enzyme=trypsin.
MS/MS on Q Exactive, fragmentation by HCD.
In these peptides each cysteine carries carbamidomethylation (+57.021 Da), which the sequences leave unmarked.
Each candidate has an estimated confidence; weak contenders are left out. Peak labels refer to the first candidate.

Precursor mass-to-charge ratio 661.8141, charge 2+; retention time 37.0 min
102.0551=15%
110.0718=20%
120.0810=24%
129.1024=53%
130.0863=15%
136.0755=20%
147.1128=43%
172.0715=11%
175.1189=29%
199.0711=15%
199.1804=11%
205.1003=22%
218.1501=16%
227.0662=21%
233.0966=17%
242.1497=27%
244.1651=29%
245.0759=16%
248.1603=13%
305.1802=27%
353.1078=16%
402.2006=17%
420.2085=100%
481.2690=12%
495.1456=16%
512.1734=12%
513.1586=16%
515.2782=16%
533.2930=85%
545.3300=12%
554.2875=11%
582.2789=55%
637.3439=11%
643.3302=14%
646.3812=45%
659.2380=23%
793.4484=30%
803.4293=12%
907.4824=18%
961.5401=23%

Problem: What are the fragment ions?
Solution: 147.1128 [y1], 248.1603 [y2], 305.1802 [y3], 420.2085 [y4], 533.2930 [y5], 646.3812 [y6], 793.4484 [y7], 907.4824 [y8], 245.0759 [b2], 129.1024 [y1-H2O], 130.0863 [y1-NH3], 402.2006 [y4-H2O], 515.2782 [y5-H2O], 227.0662 [b2-H2O], 512.1734 [b5-H2O], 513.1586 [b5-NH3], 659.2380 [b6-H2O], 102.0551 [a1], 172.0715 [int. GN], 120.0810 [F immonium]

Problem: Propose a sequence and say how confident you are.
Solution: {"EDGNNFILN(+0.98)GTK": 0.99}

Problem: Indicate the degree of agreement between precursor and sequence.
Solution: The calculated value is m/z 661.8148, and the resulting error is -1.0 ppm.

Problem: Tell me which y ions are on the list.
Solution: y1, y2, y3, y4, y5, y6, y7 and y8.